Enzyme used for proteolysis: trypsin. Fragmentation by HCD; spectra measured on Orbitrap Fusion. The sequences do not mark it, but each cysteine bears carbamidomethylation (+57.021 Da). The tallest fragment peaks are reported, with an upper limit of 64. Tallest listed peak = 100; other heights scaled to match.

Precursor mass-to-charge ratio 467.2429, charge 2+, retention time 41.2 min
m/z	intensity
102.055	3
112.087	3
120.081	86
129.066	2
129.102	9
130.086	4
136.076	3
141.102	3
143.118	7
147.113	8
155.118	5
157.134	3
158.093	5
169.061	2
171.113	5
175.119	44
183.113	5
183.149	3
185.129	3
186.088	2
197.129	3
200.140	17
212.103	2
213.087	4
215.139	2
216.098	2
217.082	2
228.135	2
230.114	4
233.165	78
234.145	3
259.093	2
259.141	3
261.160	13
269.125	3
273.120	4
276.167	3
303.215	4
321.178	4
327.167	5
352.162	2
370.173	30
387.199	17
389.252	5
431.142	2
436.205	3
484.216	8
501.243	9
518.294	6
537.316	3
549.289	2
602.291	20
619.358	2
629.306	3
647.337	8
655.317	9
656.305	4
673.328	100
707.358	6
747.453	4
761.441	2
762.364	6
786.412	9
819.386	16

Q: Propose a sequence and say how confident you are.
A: FIATNPDR, probability 0.99

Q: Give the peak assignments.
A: immonium R-NH3 = 112.09; immonium F = 120.08; internal IA-CO = 157.13; y1-NH3 = 158.09; y1 = 175.12; internal IA = 185.13; internal NP = 212.10; internal PD = 213.09; internal TN = 216.10; a2 = 233.17; b2 = 261.16; y2-NH3 = 273.12; y3-NH3 = 370.17; y3 = 387.20; y4-NH3 = 484.22; y4 = 501.24; y5 = 602.29; y6-H2O = 655.32; y6-NH3 = 656.31; y6 = 673.33; y7 = 786.41
Probably mixed in: LGDEEITR, charge 2, m/z 466.74; its peaks: b2 = 171.11; y2 = 276.17; y3 = 389.25; y4 = 518.29; y5 = 647.34; y6 = 762.36; y7 = 819.39